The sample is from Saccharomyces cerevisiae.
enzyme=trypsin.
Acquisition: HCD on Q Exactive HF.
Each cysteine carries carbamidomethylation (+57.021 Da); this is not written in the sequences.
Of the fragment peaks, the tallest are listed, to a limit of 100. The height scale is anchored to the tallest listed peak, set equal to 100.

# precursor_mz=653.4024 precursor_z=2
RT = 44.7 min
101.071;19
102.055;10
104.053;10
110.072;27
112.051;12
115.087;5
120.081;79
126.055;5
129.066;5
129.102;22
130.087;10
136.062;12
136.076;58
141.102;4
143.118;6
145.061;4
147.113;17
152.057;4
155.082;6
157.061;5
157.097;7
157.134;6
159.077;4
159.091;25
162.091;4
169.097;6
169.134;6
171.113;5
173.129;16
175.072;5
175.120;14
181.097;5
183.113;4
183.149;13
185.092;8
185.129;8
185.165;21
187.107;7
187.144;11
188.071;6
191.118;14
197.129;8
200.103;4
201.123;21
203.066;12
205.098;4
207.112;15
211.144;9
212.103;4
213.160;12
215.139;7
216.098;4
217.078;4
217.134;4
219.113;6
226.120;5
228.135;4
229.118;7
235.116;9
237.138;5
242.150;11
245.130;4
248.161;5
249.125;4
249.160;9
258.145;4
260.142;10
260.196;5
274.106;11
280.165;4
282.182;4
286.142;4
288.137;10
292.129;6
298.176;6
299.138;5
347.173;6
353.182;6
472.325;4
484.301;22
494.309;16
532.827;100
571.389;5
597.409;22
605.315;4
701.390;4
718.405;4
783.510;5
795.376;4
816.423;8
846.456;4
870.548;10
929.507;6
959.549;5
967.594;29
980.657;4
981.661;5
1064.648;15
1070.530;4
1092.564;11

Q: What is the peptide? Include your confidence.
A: GALPPSSVPVILR [90%]

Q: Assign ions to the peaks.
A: 101.071: a2, 129.066: b2, 175.120: y1, 242.150: b3, 282.182: ALP internal, 484.301: y9++, 532.827: y10++, 597.409: y5, 783.510: y7, 870.548: y8, 967.594: y9, 1064.648: y10

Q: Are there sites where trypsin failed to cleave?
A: It has none.

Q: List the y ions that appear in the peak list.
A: y1, y5, y7, y8, y9 and y10.